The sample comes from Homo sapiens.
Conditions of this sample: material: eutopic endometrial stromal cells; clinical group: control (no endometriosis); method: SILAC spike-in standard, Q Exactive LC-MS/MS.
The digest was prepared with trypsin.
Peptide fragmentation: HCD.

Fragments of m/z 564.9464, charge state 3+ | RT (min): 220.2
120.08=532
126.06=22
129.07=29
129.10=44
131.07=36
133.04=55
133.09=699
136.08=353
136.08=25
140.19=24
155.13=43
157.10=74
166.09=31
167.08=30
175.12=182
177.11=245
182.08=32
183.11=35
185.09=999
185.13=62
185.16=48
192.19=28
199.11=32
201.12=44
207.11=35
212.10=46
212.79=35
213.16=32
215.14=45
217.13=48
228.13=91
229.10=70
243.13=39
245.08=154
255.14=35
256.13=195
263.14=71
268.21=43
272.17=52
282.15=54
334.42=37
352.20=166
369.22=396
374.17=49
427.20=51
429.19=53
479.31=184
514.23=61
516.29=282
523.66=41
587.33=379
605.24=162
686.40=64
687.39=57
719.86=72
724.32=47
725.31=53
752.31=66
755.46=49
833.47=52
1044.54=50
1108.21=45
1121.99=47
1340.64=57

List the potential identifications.
1. [Acetyl]-AAAPPSYC[Carbamidomethyl]FVAFPPR: 99%

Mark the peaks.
{"120.08": "immonium F", "133.04": "immonium C(cam)", "136.08": "immonium Y", "157.10": "a2", "167.08": "b2-H2O", "175.12": "y1", "185.09": "b2", "228.13": "a3", "255.14": "y2-NH3", "256.13": "b3", "272.17": "y2", "282.15": "internal-PPS", "352.20": "y3-NH3", "369.22": "y3", "516.29": "y4", "587.33": "y5", "605.24": "internal-PPSYC[Carbamidomethyl]", "686.40": "y6", "752.31": "internal-PPSYC[Carbamidomethyl]F", "833.47": "y7", "1340.64": "y11"}

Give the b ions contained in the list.
b2 and b3.

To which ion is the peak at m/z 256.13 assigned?
Assignment for m/z 256.13: b3, i.e. the first 3 residues (AAA), charge 1+.

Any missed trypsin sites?
The peptide contains none.